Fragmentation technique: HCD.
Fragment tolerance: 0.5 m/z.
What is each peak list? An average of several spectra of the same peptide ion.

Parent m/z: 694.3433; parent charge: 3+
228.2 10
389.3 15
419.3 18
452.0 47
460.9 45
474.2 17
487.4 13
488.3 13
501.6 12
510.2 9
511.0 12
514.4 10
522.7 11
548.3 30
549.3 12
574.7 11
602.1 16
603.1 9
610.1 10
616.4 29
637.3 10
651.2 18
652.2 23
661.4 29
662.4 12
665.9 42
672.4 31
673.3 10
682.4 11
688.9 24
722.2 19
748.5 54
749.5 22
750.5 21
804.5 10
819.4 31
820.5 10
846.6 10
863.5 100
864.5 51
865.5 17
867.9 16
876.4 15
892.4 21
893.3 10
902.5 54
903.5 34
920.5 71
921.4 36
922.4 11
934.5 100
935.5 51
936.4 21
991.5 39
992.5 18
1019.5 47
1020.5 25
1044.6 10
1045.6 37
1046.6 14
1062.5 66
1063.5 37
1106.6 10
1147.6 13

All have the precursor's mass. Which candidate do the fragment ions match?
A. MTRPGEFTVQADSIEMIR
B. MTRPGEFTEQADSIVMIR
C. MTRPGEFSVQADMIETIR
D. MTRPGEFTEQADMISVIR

The answer is A, MTRPGEFTVQADSIEMIR. Count of matched b and y ions: 18 for A, 8 for B, 5 for C and 9 for D.

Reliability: very strong, 99%
Fragment matches: b3 = 389.3, y3 = 419.3, b8++ = 460.9, b9++ = 510.2, y4 = 548.3, y4 M+1 = 549.3, b10++ = 574.7, b11++ = 610.1, y5 = 661.4, y5 M+1 = 662.4, b6 = 672.4, b6 M+1 = 673.3, y6 = 748.5, y6 M+1 = 749.5, b7 = 819.4, b7 M+1 = 820.5, y7 = 863.5, y7 M+1 = 864.5, b8-H2O = 902.5, b8-H2O M+1 = 903.5, b8 = 920.5, b8 M+1 = 921.4, y8 = 934.5, y8 M+1 = 935.5, b9 = 1019.5, b9 M+1 = 1020.5, y9-H2O = 1044.6, y9 = 1062.5, y9 M+1 = 1063.5, b10 = 1147.6